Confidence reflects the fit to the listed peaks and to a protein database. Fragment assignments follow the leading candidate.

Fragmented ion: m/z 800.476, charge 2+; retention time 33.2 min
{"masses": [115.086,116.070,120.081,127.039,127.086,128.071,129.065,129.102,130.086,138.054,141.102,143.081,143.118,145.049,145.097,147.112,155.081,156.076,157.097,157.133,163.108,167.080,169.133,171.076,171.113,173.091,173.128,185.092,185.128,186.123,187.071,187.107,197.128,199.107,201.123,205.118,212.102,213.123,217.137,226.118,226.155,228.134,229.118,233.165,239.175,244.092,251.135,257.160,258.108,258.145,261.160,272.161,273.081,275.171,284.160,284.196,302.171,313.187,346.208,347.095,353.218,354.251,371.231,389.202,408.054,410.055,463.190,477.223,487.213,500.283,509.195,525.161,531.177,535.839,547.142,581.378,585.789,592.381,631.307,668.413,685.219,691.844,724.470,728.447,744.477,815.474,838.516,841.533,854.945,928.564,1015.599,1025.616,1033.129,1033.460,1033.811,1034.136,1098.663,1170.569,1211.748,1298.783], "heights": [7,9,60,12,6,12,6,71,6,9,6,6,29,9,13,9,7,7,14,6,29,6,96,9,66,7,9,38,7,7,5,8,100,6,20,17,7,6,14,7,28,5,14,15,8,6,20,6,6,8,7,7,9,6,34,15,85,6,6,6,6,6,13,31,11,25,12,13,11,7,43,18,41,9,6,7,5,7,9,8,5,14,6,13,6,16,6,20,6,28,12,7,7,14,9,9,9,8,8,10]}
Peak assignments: immonium F at 120.08 | a2+ at 143.12 | b2+ at 171.11 | y2-H2O+ at 187.11 | y2+ at 205.12 | int(ALS) at 272.16 | y3-H2O+ at 284.16 | b3+ at 284.20 | y3+ at 302.17 | int(SPK) at 313.19 | b4-H2O+ at 353.22 | int(PKK) at 354.25 | b4+ at 371.23 | y4+ at 389.20 | int(PKKNI) at 581.38 | b7+ at 724.47 | int(PKKNIF) at 728.45 | b8+ at 838.52 | b10+ at 1098.66 | b11+ at 1211.75 | b12+ at 1298.78
Peptide call: VALSPKKNIFISPVS
Confidence in the match: confident
PTMs: none
Share of listed intensity explained: 28%
Cleavages seen: 9 of 14
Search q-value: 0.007
Precursor neutral mass: 1598.937 Da

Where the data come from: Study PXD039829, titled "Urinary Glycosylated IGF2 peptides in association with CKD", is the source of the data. The biological material was derived from Homo sapiens. The sample: material: urine; method: CE-MS/MS, Orbitrap Velos, positive mode, HCD. The analysis was done without digesting the sample with a protease.